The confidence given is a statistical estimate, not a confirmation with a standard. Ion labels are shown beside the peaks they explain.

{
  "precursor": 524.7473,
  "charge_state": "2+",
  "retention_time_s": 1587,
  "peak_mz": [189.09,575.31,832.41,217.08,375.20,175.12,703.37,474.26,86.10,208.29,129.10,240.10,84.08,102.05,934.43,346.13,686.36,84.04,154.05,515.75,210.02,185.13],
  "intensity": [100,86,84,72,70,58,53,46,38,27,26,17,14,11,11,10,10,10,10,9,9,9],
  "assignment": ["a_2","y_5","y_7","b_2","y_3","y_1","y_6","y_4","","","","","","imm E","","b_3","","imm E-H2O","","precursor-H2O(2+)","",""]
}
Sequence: SEEQTVAER
Probability correct: 99%
Modified residues: none
Elemental formula: C41H69N13O19
Theoretical neutral mass: 1047.4833 Da
Intensity explained: 78%
Protein: Tryptophan--tRNA ligase (trpS, A0A9R0NRK9)
Location: 2-10
Species: Amycolatopsis mediterranei
Neutral mass: 1047.480 Da
Order not shown by the fragments: S1-E2, A7-E8

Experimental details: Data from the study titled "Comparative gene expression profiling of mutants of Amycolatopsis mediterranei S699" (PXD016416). Organism: Amycolatopsis mediterranei S699. The enzyme used for digestion was trypsin. For these measurements the instrument was Q Exactive.